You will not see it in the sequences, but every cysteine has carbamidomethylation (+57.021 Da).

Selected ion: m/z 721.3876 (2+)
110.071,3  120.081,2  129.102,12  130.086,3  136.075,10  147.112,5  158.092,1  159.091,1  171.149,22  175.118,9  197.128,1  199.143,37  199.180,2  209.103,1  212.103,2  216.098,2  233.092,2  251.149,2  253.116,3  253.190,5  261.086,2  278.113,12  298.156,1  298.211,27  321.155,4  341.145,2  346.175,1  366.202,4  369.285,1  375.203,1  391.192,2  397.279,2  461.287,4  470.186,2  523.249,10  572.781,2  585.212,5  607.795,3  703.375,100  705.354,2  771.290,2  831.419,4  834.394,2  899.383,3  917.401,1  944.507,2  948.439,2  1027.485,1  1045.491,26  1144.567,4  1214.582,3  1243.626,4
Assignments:
m/z 147.112: y(1) +K
m/z 461.287: y(3) +WK
m/z 705.354: y(5) +ED
m/z 834.394: y(6) +E
m/z 948.439: y(7) +N
m/z 1045.491: y(8) +P
m/z 523.249: y(8)²⁺
m/z 1144.567: y(9) +V
m/z 572.781: y(9)²⁺
m/z 1243.626: y(10) +V
m/z 199.143: b(2) +VV
m/z 298.211: b(3) +V
m/z 397.279: b(4) +V
m/z 129.102: y(1)-H2O
m/z 130.086: y(1)-NH3
m/z 1027.485: y(8)-H2O
m/z 171.149: a(2)
m/z 369.285: a(4)
m/z 197.128: int VP
m/z 212.103: int PN
m/z 341.145: int PNE
m/z 470.186: int PNEE
m/z 585.212: int PNEED
m/z 771.290: int PNEEDW
m/z 159.091: imm W
Top candidate: VVVVPNEEDWKK - 0.99
Molecular formula: C66H104N16O20 | Calculated monoisotopic mass: 1440.7613 Da | Intensity explained: 49% | Bond coverage: 8 of 11 | Source protein: Heterogeneous nuclear ribonucleoprotein U-like protein 2 (HNRNPUL2, Q1KMD3) | Taxon: Homo sapiens | Residues whose order the peaks leave open: E8-D9, W10-K11

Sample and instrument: Species: Homo sapiens. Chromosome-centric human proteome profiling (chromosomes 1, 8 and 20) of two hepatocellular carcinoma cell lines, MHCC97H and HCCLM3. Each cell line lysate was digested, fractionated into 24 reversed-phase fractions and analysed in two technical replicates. Conditions of this sample: run type: fraction series; strain: HCCLM3; material: cells; health: hepatocellular carcinoma; method: Q Exactive, data-dependent LC-MS/MS. The peptide ions were fragmented by HCD.